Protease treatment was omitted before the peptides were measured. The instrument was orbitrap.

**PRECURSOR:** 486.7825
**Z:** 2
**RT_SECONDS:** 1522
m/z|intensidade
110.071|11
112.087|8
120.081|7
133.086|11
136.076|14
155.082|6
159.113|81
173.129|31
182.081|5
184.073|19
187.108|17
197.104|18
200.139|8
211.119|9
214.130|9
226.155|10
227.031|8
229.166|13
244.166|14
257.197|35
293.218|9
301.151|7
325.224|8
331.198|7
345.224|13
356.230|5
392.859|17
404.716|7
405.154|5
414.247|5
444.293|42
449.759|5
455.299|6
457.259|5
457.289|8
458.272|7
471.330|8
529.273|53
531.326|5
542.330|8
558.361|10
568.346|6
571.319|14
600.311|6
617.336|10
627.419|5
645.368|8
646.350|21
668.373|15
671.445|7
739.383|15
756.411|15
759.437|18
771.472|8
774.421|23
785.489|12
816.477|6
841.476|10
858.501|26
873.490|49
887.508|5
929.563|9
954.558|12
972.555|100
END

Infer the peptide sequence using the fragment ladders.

Precursor m/z 486.7825 at 2+ works out to 971.550 Da neutral mass.

y series (read from the C-terminus; start 19.018, water plus a proton):
y(n) 444.293: +425.275 = residues left unassigned
y(n) 646.350: +202.057 = maybe D + S; order not shown
y(n) 759.437: +113.087 = L/I
From the last y ion up to MH+: 213.12 = maybe G + R, or N + V; order not shown

b ions: N-terminus first, starting mass one proton (1.007):
b2 214.130: +213.123 = maybe G + R, or N + V; order not shown
b4 414.247: +200.117 = maybe L/I + S, or T + V; order not shown
b5 529.273: +115.026 = D
b6 600.311: +71.038 = A
b7 756.411: +156.100 = R
(MH+ - H2O) less the final b ion: 198.14 = maybe V + V

Joining the ladders at b 414.247 and y 646.350: 87.03 = S

Putting the steps together: [213.123 Da]LSDAR[198.14 Da]. This is not a full sequence. I and L are not distinguished.

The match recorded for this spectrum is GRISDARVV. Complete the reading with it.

Gap 213.123 -> GR (213.123)
Gap 198.14 -> VV (198.137)
Peptide mass: 971.551 Da (calculated).

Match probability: 0.99
Peak annotations: 444.293 [y4]; 646.350 [y6 +SD]; 759.437 [y7 +I]; 458.272 [y8^2 +R]; 214.130 [b2 +GR]; 414.247 [b4 +IS]; 529.273 [b5 +D]; 600.311 [b6 +A]; 756.411 [b7 +R]; 356.230 [y3-NH3]; 449.759 [y8-NH3^2]; 197.104 [b2-NH3]; 739.383 [b7-NH3]; 972.555 [p]; 112.087 [immonium R-NH3]